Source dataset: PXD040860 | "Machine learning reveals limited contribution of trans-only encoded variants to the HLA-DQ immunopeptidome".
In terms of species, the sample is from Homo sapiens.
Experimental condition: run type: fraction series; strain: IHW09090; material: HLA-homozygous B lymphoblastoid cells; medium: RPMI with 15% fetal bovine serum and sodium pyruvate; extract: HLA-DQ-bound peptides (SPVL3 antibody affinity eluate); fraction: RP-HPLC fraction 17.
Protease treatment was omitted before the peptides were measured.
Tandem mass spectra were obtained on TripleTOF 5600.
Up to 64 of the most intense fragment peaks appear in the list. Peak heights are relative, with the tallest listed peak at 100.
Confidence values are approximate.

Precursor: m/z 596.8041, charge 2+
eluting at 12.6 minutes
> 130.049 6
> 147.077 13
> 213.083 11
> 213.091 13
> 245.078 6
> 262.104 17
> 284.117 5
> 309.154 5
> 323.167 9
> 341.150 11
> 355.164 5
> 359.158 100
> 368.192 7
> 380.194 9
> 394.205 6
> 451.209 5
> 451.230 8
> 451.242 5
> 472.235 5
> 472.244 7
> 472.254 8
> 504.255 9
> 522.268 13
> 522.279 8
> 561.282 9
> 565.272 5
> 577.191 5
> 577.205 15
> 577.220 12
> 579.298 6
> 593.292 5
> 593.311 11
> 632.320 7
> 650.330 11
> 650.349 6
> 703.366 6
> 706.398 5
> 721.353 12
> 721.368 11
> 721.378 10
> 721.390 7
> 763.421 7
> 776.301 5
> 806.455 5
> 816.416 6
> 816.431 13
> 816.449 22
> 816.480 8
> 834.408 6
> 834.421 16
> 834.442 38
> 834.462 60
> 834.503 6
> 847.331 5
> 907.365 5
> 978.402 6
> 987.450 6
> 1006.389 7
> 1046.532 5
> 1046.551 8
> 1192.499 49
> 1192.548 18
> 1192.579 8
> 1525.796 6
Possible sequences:
1. AGPGPAAGAALPDQ (confidence 0.99)
PTMs: none | Chemical formula: C51H81N15O18 | Theoretical neutral mass: 1191.5884 Da | Error: +4.4 ppm | Matched intensity: 42% | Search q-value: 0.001 | From protein: Programmed cell death protein 6 (PDCD6, O75340) | Protein positions: 12-25 | Residues whose order the peaks leave open: A1-P5
Interpreted peaks:
> 130.049 6 (y1-NH3)
> 147.077 13 (y1)
> 213.083 11 (?)
> 213.091 13 (?)
> 245.078 6 (y2-NH3)
> 262.104 17 (y2)
> 284.117 5 (?)
> 309.154 5 (?)
> 323.167 9 (?)
> 341.150 11 (y3-H2O)
> 355.164 5 (?)
> 359.158 100 (y3)
> 368.192 7 (int PAAGA)
> 380.194 9 (b5)
> 394.205 6 (?)
> 451.209 5 (?)
> 451.230 8 (b6)
> 451.242 5 (?)
> 472.235 5 (?)
> 472.244 7 (y4)
> 472.254 8 (?)
> 504.255 9 (b7-H2O)
> 522.268 13 (b7)
> 522.279 8 (?)
> 561.282 9 (b8-H2O)
> 565.272 5 (?)
> 577.191 5 (?)
> 577.205 15 (?)
> 577.220 12 (?)
> 579.298 6 (b8)
> 593.292 5 (?)
> 593.311 11 (?)
> 632.320 7 (b9-H2O)
> 650.330 11 (b9)
> 650.349 6 (?)
> 703.366 6 (b10-H2O)
> 706.398 5 (?)
> 721.353 12 (?)
> 721.368 11 (b10)
> 721.378 10 (?)
> 721.390 7 (?)
> 763.421 7 (?)
> 776.301 5 (?)
> 806.455 5 (a11)
> 816.416 6 (?)
> 816.431 13 (b11-H2O)
> 816.449 22 (?)
> 816.480 8 (?)
> 834.408 6 (?)
> 834.421 16 (?)
> 834.442 38 (b11)
> 834.462 60 (?)
> 834.503 6 (?)
> 847.331 5 (?)
> 907.365 5 (?)
> 978.402 6 (?)
> 987.450 6 (?)
> 1006.389 7 (?)
> 1046.532 5 (b13)
> 1046.551 8 (?)
> 1192.499 49 (?)
> 1192.548 18 (?)
> 1192.579 8 (?)
> 1525.796 6 (?)